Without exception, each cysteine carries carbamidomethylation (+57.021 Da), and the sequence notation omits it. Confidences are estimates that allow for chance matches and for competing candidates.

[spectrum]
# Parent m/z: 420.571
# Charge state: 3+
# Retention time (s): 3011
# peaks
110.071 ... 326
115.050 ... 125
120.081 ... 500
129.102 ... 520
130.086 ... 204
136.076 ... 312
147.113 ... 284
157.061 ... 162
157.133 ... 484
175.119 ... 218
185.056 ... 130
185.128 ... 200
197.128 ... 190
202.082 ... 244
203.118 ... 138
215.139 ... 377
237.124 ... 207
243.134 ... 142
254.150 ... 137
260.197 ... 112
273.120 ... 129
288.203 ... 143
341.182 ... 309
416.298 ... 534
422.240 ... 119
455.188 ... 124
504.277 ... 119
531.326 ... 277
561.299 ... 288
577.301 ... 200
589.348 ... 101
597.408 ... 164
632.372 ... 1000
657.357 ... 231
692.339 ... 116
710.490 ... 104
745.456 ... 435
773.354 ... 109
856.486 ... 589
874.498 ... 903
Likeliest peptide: SNAIEITDLRK (very strong, 99%)
Modifications: none
Calculated mass: 1258.6881 Da
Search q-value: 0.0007
Order not fixed by the main ion series: S1-N2, L9-R10
Annotated peaks: 129.102 [y1-18], 130.086 [y1-17], 147.113 [y1], 157.133 [int. AI-28], 185.056 [b2-17], 185.128 [int. AI], 197.128 [int. IT-18], 202.082 [b2], 215.139 [int. IT], 243.134 [int. IE], 273.120 [b3], 416.298 [y3], 531.326 [y4], 632.372 [y5], 745.456 [y6], 856.486 [y7-18], 874.498 [y7]

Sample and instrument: Proteins were digested with trypsin. The instrument was Orbitrap Exploris 480.